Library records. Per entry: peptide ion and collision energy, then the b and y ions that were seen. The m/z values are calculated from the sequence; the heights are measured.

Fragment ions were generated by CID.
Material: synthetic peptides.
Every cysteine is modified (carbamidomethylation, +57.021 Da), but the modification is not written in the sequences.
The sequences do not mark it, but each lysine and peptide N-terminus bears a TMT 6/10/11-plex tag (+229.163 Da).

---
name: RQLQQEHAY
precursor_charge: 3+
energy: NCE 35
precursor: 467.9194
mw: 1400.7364
mz_array: [182.081,253.118,378.240,390.177,442.269,506.790,575.320,610.839]
intensity_array: [7,8,3,2,3,35,100,9]
ion: ["y1","y2","b4^2+","y3","b5^2+","b6^2+","b7^2+","b8^2+"]

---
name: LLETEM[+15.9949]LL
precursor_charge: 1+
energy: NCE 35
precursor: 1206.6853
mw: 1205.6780
mz_array: [343.254,456.338,585.381,686.429,815.471,864.438,962.507,1075.591]
intensity_array: [3,10,28,19,61,2,55,100]
ion: ["b1","b2","b3","b4","b5","y7","b6","b7"]

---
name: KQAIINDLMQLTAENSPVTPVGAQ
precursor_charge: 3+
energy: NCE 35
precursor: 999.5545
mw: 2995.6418
mz_array: [471.256,563.871,572.304,587.428,621.385,677.927,743.447,768.425,807.476,855.457,864.018,899.608,914.542,950.061,969.500,1014.582,1071.603,1098.543,1115.119,1169.580,1213.180,1241.762,1263.704,1270.627,1361.764,1383.711,1390.275,1425.794,1511.770]
intensity_array: [19,1,13,1,3,3,7,14,11,9,17,2,16,18,14,10,22,5,52,5,70,4,100,4,34,2,5,15,1]
ion: ["y5","b6^2+","y6","b1","b7^2+","b8^2+","b9^2+","y8","b10^2+","y9","b11^2+","b4","b12^2+","b13^2+","y10","b14^2+","b15^2+","y11","b16^2+","y12","b18^2+","b7","b19^2+","y13","b21^2+","y14","b22^2+","b23^2+","y15"]

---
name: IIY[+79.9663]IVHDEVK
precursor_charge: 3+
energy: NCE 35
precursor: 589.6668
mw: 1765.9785
mz_array: [343.254,360.210,376.276,428.740,456.338,475.344,478.274,524.793,534.816,582.307,604.387,646.828,656.331,696.362,699.368,712.873,719.414,812.452,856.473,911.520,955.541]
intensity_array: [12,1,89,82,10,50,5,67,6,34,57,71,6,33,11,8,100,34,13,90,2]
ion: ["b1","y4^2+","y1","y5^2+","b2","y2","y6^2+","b6^2+","y7^2+","b7^2+","y3","b8^2+","y8^2+","b9^2+","b3","y9^2+","y4","b4","y5","b5","y6"]

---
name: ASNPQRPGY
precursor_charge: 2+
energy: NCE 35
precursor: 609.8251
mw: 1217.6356
mz_array: [239.103,301.207,336.155,388.239,442.251,490.777,492.257,502.282,519.288,620.315,717.368,727.394,831.411,883.495,918.443]
intensity_array: [2,13,33,13,100,2,5,65,16,2,45,21,15,10,32]
ion: ["y2","b1","y3","b2","b6^2+","b7^2+","y4","b3","b8^2+","y5","y6","b5","y7","b6","y8"]

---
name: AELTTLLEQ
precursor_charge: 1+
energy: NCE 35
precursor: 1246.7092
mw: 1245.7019
mz_array: [430.250,543.334,644.382,745.429,858.513,971.597,1100.640]
intensity_array: [7,9,13,25,59,78,100]
ion: ["b2","b3","b4","b5","b6","b7","b8"]

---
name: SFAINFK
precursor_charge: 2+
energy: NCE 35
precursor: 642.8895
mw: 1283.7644
mz_array: [317.202,376.276,464.271,523.344,535.308,637.387,648.392,750.471,762.435,821.508,909.503,968.577]
intensity_array: [28,43,43,42,100,46,14,44,37,48,19,41]
ion: ["b1","y1","b2","y2","b3","y3","b4","y4","b5","y5","b6","y6"]

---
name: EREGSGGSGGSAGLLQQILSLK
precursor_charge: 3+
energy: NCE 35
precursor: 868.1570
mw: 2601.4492
mz_array: [345.242,351.193,359.213,376.276,465.813,489.360,495.246,515.314,523.757,529.842,552.268,576.392,586.384,595.784,631.302,642.926,644.357,659.813,671.437,689.476,701.378,716.355,750.472,772.897,778.982,788.410,802.560,807.493,836.926,845.431,851.009,879.520,900.956,902.453,908.031,930.619,951.547,957.498,980.057,989.485,1014.040,1044.578,1046.506,1057.556,1058.677,1103.528,1114.098,1122.629,1171.761,1190.560,1261.597,1318.619,1341.867,1412.904,1431.703,1544.787,1672.845,1800.904]
intensity_array: [1,1,3,25,1,16,2,2,2,2,4,47,4,4,6,2,4,15,3,69,5,31,3,27,5,5,36,3,41,17,2,6,75,7,2,21,2,100,3,2,55,2,8,27,19,2,14,11,7,3,6,3,3,3,6,7,2,1]
ion: ["y4^2+","b4^2+","b1","y1","y6^2+","y2","b8^2+","b2","b9^2+","y7^2+","b10^2+","y3","y8^2+","b11^2+","b12^2+","y9^2+","b3","b13^2+","y10^2+","y4","b4","b14^2+","y12^2+","b15^2+","y13^2+","b5","y5","y14^2+","b16^2+","b6","y15^2+","y16^2+","b17^2+","b7","y17^2+","y6","y18^2+","b18^2+","y19^2+","b8","b19^2+","y20^2+","b9","b20^2+","y7","b10","b21^2+","y21^2+","y8","b11","b12","b13","y10","y11","b14","b15","b16","b17"]

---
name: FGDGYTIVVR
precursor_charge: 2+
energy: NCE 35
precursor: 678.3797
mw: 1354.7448
mz_array: [274.187,373.256,377.239,434.260,486.340,549.287,587.388,606.308,750.451,769.372,807.472,870.419,922.499,979.521,983.504,1082.572,1181.640]
intensity_array: [1,2,8,5,3,92,3,4,3,6,100,17,5,19,19,20,17]
ion: ["y2","y3","b1","b2","y4","b3","y5","b4","y6","b5","y7","b6","y8","y9","b7","b8","b9"]

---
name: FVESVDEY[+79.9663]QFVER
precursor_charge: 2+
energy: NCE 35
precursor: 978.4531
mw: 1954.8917
mz_array: [304.162,377.239,403.230,476.307,525.718,550.298,605.350,632.766,676.282,678.357,692.382,740.803,790.337,791.450,906.477,921.387,1035.520,1050.429,1165.456,1264.525,1278.549,1351.557,1406.608,1480.599,1553.676,1579.668,1652.745,1781.787]
intensity_array: [5,24,5,22,3,6,37,3,4,8,18,5,11,20,100,27,23,36,26,6,7,35,7,7,7,21,8,13]
ion: ["y2","b1","y3","b2","y7^2+","y4","b3","y9^2+","y10^2+","y5","b4","y11^2+","y12^2+","b5","b6","y6","b7","y7","y8","y9","b8","y10","b9","y11","b10","y12","b11","b12"]

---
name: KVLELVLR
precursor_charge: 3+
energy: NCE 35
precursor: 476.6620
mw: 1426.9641
mz_array: [175.119,294.218,343.752,387.271,400.294,464.815,500.355,521.357,570.891,627.433,629.398,742.482,841.551,1041.707]
intensity_array: [13,11,14,2,13,30,14,77,100,32,9,9,5,2]
ion: ["y1","b1^2+","b2^2+","y3","b3^2+","b4^2+","y4","b5^2+","b6^2+","b7^2+","y5","y6","y7","b5"]

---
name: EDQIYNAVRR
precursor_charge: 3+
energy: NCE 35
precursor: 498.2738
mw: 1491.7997
mz_array: [175.119,215.648,251.166,308.188,331.220,359.213,389.720,430.288,446.262,474.240,501.326,510.291,567.804,602.298,615.369,659.851,715.382,778.432,878.446,992.489,1063.526,1162.594]
intensity_array: [23,1,5,7,7,7,17,10,5,91,15,100,21,80,17,100,75,10,9,4,4,4]
ion: ["y1","y3^2+","y4^2+","y5^2+","y2","b1","y6^2+","y3","y7^2+","b2","y4","y8^2+","y9^2+","b3","y5","b9^2+","b4","y6","b5","b6","b7","b8"]

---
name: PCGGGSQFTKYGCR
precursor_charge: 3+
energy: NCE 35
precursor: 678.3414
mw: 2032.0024
mz_array: [327.223,335.150,392.171,456.750,487.254,507.274,544.275,555.234,580.808,601.297,644.837,658.318,688.353,716.864,739.895,745.350,773.885,821.427,849.937,853.901,873.409,912.492,929.953,1013.540,1020.477,1121.525,1160.608,1288.667,1432.720,1489.742,1546.763,1706.794]
intensity_array: [2,3,8,7,11,15,20,27,17,11,17,37,7,10,53,25,36,51,23,35,29,14,100,7,8,5,4,2,1,1,2,1]
ion: ["b1","y2","y3","y5^2+","b2","y6^2+","b3","y4","y7^2+","b4","y8^2+","b5","y9^2+","y10^2+","b10^2+","b6","y12^2+","b11^2+","b12^2+","y13^2+","b7","y5","b13^2+","y6","b8","b9","y7","y8","y10","y11","y12","y13"]